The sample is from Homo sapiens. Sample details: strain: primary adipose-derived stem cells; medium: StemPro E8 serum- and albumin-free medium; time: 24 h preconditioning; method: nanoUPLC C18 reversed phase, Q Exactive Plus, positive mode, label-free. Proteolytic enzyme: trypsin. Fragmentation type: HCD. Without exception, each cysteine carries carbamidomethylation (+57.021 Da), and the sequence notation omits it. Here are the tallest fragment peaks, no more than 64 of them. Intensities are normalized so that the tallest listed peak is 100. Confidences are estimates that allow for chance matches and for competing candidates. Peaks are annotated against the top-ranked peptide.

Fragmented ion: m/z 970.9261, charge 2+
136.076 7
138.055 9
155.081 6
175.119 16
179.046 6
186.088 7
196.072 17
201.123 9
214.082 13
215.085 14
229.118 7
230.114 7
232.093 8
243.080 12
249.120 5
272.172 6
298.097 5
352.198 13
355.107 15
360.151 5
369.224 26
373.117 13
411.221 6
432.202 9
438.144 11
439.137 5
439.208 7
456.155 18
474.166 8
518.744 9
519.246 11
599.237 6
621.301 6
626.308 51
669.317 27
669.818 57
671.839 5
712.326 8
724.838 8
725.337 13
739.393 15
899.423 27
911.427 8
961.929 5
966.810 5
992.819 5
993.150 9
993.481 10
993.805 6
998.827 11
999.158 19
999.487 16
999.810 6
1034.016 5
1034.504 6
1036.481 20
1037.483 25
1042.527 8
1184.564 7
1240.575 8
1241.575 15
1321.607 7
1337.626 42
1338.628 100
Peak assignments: y1 +R 175.119, y2 +P 272.172, y3 +P 369.224, y5 +PC 626.308, y6 +L 739.393, y7 +C 899.423, y8 +H 1036.481, y8^2+ 518.744, y10 +GF 1240.575, y11 +P 1337.626, y11^2+ 669.317, y3-17 352.198, parent-18^2+ 961.929, internal PGFH 439.208, internal PGFHC 599.237, internal PGFHCL 712.326, y8 iso1 1037.483
Sequence: CVNTQ(+0.98)PGFHCLPCPPR
Probability correct: 45%
Alternatives: CVN(+0.98)TQPGFHCLPCPPR (confidence 35%); CVNTQPGFHCLPCPPR via the M+1 peak (confidence 10%)
Source protein: Thrombospondin-2 (THBS2, P35442)
Residues: 610-625
Neutral mass: 1939.838 Da